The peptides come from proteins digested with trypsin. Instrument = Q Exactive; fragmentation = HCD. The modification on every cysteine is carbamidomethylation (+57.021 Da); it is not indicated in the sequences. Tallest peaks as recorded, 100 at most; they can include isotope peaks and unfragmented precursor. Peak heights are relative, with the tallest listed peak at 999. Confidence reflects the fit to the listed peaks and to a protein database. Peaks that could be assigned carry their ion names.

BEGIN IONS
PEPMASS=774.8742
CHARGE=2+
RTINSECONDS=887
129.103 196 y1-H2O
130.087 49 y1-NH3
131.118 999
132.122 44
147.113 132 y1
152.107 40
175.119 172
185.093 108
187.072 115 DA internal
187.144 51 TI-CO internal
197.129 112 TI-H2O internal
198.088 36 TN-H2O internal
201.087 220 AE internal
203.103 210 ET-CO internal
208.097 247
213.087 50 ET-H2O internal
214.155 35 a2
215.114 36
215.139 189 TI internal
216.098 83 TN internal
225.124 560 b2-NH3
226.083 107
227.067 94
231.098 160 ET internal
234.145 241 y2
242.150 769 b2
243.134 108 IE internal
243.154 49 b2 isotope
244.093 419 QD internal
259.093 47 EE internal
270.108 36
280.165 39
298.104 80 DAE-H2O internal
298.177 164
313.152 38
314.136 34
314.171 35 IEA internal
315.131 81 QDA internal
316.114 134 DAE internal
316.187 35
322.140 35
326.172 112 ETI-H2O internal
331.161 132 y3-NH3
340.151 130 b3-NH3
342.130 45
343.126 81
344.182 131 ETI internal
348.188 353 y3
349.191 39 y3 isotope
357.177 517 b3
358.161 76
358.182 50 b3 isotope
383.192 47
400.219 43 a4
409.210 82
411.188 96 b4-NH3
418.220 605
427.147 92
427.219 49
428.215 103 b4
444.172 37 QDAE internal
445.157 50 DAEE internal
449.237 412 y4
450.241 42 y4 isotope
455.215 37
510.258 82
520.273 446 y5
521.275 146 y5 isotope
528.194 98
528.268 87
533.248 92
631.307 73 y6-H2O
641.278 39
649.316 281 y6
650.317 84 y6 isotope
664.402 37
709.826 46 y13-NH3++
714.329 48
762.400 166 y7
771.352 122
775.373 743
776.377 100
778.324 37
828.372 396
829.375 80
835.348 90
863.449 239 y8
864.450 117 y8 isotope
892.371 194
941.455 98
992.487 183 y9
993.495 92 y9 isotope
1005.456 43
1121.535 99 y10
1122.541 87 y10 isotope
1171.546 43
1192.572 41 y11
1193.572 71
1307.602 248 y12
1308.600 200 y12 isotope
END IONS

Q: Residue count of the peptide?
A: 14 residues in total.

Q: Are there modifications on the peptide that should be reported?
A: No, none.

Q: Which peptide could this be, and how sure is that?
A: LQDAEETIEATNSK - 0.99

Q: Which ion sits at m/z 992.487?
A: The peak at m/z 992.487 belongs to y9, i.e. the last 9 residues (ETIEATNSK), charge 1+.

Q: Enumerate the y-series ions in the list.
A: y1, y2, y3, y4, y5, y6, y7, y8, y9, y10, y11 and y12.

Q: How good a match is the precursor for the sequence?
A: The deviation from the calculated m/z of 774.8730 is +1.5 ppm.